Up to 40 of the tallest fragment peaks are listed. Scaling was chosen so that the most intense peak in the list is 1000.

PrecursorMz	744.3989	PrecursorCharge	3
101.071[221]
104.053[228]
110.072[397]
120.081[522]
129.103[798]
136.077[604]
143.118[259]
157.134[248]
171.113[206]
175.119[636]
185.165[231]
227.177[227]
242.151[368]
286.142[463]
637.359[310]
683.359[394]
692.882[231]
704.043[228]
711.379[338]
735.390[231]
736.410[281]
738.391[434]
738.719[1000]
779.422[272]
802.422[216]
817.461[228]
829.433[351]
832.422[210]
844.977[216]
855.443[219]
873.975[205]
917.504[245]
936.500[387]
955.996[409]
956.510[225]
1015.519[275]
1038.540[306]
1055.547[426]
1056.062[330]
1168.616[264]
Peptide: RMEIEGLEGFVSVRPENLR
Confidence in the match: 0.60
Ions assigned: 175.119: y1, 637.359: y11(2+), 829.433: b7, 802.422: b14(2+), 692.882: y12-H2O(2+), 738.391: prec-H2O(3+), 738.719: prec-NH3(3+), 104.053: imm(M), 120.081: imm(F)

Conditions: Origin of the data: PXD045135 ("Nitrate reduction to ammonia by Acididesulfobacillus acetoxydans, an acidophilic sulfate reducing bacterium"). Sample organism: Acididesulfobacillus acetoxydans. Cleaved with trypsin. Setup: Orbitrap Exploris 480, HCD.